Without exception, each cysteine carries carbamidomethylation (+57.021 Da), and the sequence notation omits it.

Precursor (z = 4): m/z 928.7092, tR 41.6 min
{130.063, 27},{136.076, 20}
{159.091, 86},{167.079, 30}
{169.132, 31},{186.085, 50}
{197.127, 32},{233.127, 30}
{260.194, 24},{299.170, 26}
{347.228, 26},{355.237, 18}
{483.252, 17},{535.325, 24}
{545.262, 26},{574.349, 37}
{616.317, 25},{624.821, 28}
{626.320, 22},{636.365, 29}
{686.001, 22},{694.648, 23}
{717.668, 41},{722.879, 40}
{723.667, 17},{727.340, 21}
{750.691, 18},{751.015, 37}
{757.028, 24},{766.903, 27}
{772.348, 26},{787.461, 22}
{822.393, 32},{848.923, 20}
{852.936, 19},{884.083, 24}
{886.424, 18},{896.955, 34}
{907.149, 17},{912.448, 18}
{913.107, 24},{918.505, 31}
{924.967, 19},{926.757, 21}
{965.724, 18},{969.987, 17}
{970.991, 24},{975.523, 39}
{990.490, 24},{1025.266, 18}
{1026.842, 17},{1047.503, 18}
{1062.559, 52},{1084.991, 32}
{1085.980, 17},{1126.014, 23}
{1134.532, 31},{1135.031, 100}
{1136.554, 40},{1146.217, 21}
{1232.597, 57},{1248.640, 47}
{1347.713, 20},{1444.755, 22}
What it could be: no peptide assigned
Measured neutral mass: 3710.808 Da

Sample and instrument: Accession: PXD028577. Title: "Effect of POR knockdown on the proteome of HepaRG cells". The sample analysed here came from Homo sapiens. Conditions of this sample: strain: HepaRG; material: differentiated HepaRG cells. Proteolysis was carried out with trypsin. MS used: 6550 iFunnel Q-TOF LC/MS.